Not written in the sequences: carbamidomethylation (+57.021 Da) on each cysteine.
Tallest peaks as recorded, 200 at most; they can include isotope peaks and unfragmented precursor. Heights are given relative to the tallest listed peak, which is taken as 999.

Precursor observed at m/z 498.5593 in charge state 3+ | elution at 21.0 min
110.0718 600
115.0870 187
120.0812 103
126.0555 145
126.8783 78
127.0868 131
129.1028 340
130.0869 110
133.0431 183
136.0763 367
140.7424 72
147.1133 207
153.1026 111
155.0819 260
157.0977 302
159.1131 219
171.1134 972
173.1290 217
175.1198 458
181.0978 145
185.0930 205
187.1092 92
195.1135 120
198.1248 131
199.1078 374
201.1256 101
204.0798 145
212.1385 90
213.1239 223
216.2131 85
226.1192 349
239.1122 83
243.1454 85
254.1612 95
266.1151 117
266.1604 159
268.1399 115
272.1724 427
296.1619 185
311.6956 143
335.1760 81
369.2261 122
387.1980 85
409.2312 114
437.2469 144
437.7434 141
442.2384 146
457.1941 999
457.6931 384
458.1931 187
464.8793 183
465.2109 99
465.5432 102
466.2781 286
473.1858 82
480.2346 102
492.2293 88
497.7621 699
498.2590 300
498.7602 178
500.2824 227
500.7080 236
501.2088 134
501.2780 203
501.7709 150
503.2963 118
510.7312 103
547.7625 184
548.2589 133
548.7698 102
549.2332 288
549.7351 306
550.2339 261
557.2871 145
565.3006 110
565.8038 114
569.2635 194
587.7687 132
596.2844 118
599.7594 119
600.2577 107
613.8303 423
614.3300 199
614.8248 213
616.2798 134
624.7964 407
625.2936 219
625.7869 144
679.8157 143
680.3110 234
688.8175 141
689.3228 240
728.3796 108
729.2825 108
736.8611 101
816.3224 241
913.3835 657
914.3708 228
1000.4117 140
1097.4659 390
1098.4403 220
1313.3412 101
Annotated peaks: 175.1198 y1 +R, 272.1724 y2 +P, 409.2312 y3 +H, 569.2635 y4 +C, 816.3224 y6 +SC, 913.3835 y7 +P, 457.1941 y7++, 1000.4117 y8 +S, 500.7080 y8++, 1097.4659 y9 +P, 549.2332 y9++, 599.7594 y10++ +T, 464.8793 y12+++ +PP, 199.1078 b2 +TP, 296.1619 b3 +P, 254.1612 y2-H2O, 181.0978 b2-H2O, 171.1134 a2, 110.0718 Imm-H, 133.0431 Imm-C(cam), 457.6931 y7++ M+1, 458.1931 y7++ M+2, 465.2109 y12+++ M+1, 465.5432 y12+++ M+2, 501.2088 y8++ M+1, 549.7351 y9++ M+1, 550.2339 y9++ M+2, 600.2577 y10++ M+1
Putative peptide: TPPTPSPSCCHPR
Conf.: secure
Modified residues: only the fixed ones
Chemical formula: C61H96N20O20S2
Monoisotopic mass: 1492.6551 Da
Precursor error: +0.6 ppm
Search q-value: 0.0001
From protein: Immunoglobulin heavy constant alpha 1 (IGHA1, P01876)
Protein positions: 114-126
Protein's organism: Homo sapiens
Measured neutral mass: 1492.656 Da
Termini: one end was not made by the enzyme
Order not fixed by the main ion series: S8-C9

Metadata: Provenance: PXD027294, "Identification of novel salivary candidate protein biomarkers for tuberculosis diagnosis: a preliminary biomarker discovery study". The sample originates from Homo sapiens. Sample details: material: saliva. Cleavage enzyme: trypsin. MS instrument: Q Exactive | fragmentation: HCD.